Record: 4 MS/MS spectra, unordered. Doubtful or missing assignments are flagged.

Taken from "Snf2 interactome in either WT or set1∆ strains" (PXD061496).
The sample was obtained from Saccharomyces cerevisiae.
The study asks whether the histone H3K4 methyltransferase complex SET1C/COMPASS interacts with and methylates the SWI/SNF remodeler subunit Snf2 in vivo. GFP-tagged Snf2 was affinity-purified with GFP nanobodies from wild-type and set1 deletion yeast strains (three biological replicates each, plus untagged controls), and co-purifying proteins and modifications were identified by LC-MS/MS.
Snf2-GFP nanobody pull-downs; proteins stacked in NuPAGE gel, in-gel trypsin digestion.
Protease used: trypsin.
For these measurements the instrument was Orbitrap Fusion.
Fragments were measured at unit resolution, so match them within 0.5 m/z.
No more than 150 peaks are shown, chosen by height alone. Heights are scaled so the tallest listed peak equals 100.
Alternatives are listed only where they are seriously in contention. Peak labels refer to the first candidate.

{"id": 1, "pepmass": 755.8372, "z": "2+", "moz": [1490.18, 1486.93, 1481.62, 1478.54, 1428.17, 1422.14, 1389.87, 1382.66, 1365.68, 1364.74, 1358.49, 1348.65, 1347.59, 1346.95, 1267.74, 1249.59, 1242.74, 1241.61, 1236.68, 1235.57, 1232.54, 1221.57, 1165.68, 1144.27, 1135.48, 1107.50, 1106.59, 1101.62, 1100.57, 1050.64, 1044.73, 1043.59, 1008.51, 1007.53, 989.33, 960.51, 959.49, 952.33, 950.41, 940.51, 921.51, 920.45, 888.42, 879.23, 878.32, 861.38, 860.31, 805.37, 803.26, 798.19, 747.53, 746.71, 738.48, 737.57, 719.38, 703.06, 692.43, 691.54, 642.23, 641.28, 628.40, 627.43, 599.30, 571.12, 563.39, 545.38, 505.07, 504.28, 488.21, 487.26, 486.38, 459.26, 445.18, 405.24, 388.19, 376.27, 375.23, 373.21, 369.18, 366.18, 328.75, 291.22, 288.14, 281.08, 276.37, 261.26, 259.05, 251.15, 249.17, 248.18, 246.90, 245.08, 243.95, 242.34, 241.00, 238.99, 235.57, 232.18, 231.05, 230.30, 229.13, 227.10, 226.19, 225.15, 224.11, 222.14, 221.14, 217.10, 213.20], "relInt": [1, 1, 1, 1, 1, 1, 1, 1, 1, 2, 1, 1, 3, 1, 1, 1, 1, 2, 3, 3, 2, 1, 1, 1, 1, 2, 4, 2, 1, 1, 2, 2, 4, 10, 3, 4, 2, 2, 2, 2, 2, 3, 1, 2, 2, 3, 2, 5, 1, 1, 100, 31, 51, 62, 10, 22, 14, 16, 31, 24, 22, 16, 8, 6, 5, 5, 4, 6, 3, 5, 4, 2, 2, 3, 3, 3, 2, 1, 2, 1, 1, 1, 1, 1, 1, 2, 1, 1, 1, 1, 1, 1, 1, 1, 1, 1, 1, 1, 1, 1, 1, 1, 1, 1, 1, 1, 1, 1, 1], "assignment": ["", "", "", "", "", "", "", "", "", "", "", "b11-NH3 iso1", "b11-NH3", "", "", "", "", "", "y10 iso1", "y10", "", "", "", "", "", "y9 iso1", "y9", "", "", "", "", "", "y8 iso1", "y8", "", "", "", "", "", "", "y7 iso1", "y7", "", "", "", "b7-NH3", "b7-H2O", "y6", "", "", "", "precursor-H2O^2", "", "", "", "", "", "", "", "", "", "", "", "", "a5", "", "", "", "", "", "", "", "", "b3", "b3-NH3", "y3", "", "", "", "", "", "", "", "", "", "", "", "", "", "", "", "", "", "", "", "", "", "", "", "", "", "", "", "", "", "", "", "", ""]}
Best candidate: QFEVSDD[Carbamidomethyl]EKNDK
Estimated confidence: 60%
Alternative assignments: QFEVSDDEK[Carbamidomethyl]NDK (prob. 10%)
The peaks do not settle the modification site.
Observed mass: 1509.660 Da

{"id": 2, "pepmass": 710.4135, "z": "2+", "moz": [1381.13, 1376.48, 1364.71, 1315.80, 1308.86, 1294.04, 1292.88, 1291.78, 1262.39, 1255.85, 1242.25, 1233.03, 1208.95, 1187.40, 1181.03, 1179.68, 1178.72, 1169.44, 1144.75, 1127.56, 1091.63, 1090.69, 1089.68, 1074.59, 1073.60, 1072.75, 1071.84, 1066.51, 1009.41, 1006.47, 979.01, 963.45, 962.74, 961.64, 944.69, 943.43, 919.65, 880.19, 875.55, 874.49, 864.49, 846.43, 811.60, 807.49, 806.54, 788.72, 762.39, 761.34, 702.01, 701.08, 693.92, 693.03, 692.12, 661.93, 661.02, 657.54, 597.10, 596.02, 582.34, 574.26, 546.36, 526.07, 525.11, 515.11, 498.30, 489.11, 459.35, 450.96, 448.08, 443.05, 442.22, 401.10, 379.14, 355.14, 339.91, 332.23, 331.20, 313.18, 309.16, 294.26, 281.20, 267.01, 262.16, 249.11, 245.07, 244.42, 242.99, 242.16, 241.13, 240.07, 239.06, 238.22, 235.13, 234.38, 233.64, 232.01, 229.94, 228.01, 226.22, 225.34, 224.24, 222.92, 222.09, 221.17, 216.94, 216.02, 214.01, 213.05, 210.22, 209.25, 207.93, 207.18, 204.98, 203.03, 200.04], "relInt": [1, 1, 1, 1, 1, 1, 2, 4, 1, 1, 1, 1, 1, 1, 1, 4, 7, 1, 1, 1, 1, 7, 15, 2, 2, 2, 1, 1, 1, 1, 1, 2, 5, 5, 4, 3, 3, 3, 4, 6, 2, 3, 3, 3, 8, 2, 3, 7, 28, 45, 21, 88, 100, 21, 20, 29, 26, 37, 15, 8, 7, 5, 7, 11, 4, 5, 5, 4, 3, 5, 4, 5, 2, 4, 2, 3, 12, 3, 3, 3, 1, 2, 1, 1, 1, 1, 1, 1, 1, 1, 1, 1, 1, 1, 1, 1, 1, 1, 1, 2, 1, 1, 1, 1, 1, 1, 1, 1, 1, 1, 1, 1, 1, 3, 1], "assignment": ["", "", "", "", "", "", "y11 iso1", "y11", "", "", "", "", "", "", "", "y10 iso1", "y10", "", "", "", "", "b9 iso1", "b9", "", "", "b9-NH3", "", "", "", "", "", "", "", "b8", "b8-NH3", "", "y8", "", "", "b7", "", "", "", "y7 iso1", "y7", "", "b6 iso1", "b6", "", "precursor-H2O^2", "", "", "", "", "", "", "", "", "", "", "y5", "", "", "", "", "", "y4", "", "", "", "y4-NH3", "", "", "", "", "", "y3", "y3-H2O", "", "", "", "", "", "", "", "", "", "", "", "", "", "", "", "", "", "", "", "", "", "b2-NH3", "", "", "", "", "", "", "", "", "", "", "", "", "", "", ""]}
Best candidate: KLSD[Carbamidomethyl]IFLSKPSK
Estimated confidence: 75%
Observed mass: 1418.812 Da

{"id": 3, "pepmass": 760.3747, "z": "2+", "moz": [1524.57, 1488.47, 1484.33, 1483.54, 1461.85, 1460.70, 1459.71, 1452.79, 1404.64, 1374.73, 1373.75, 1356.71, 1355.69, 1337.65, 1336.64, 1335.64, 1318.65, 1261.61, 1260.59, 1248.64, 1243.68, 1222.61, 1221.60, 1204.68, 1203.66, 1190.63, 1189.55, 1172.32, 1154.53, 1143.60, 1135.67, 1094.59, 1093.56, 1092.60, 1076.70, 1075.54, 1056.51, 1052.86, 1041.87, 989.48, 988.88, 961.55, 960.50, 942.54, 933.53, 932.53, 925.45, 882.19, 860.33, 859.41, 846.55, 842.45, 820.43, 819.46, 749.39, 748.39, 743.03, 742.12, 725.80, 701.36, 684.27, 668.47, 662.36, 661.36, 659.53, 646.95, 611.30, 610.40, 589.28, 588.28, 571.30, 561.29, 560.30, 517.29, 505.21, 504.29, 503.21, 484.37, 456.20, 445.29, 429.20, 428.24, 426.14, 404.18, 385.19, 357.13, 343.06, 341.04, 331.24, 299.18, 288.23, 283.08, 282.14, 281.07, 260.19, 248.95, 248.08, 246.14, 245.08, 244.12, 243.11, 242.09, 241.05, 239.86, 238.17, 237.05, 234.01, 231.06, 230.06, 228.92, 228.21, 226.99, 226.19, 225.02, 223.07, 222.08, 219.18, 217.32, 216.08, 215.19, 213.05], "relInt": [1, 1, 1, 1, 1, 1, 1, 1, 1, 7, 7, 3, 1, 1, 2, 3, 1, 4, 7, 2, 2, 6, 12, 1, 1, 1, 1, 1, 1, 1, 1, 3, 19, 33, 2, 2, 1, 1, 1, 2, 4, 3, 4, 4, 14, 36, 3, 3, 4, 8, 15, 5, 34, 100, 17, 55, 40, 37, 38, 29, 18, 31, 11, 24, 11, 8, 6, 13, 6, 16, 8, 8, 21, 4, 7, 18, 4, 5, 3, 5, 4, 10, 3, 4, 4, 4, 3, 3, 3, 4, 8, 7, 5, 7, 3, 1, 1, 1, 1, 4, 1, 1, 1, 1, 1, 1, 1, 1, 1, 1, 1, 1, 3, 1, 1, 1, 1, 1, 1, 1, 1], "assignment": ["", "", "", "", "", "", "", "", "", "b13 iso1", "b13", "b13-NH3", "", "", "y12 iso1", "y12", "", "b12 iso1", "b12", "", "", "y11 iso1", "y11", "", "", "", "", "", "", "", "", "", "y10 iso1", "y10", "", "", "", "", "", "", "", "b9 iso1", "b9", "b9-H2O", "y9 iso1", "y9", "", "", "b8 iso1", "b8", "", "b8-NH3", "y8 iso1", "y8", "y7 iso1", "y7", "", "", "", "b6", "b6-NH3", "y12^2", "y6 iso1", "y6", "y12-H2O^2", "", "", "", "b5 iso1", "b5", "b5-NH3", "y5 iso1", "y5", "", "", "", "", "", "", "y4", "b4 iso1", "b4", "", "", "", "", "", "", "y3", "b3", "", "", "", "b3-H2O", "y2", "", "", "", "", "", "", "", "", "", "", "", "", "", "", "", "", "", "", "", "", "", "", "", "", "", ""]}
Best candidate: ALNEC[Carbamidomethyl]IASTS[Formyl]NALK
Estimated confidence: 90%
Modifications: carbamidomethylation on C5 and formylation on S10 | Elemental formula: C62H106N18O24S | Calculated mass: 1518.7348 Da | Cleavages seen: 12 of 13 | Observed mass: 1518.735 Da

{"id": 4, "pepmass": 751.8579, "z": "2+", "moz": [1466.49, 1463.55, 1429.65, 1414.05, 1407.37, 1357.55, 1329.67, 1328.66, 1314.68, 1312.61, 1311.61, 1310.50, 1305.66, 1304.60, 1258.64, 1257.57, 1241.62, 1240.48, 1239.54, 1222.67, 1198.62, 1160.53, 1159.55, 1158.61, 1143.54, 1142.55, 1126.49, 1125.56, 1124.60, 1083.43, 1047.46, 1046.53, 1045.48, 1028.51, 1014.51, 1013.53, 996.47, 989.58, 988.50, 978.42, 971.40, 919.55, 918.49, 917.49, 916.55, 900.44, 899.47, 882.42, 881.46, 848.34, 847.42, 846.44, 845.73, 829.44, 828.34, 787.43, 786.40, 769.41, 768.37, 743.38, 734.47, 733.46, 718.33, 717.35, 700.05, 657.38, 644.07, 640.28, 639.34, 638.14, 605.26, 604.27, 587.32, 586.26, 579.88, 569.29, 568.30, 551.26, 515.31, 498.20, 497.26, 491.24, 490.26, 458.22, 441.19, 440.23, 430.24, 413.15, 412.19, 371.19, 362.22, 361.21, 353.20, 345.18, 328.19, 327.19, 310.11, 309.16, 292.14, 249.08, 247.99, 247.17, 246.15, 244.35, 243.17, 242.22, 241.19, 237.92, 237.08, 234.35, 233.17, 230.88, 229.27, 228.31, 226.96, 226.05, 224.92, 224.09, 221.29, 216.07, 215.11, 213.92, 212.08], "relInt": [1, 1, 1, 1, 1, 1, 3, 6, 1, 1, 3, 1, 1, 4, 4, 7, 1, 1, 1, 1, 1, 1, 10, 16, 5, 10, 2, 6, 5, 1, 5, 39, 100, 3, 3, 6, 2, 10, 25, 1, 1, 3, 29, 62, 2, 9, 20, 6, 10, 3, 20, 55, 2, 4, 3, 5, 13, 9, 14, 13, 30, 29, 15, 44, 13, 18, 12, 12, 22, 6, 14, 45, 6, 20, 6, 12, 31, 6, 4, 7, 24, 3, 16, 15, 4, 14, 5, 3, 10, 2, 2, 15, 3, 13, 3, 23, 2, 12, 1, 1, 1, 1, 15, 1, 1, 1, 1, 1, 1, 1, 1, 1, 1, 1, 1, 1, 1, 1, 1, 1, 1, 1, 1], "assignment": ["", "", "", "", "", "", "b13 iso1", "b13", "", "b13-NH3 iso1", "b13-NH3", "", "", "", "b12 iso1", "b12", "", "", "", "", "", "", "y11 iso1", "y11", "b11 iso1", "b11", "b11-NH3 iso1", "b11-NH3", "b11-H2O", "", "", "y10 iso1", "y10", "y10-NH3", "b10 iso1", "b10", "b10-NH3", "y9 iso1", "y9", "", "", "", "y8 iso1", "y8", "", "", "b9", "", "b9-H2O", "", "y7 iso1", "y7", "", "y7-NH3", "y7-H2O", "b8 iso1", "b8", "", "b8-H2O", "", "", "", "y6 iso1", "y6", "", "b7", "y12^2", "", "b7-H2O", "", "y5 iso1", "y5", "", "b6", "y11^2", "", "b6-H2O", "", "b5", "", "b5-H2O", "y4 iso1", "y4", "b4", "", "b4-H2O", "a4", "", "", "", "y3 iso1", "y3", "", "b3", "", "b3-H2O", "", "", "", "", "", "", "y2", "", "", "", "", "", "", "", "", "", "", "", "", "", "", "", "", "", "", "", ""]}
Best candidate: ESQIGAAELNEN[Deamidated]AR
Estimated confidence: 99%
Modifications: deamidation on N12 | Elemental formula: C60H99N19O26 | Calculated mass: 1501.7009 Da | Cleavages seen: 12 of 13 | Observed mass: 1501.701 Da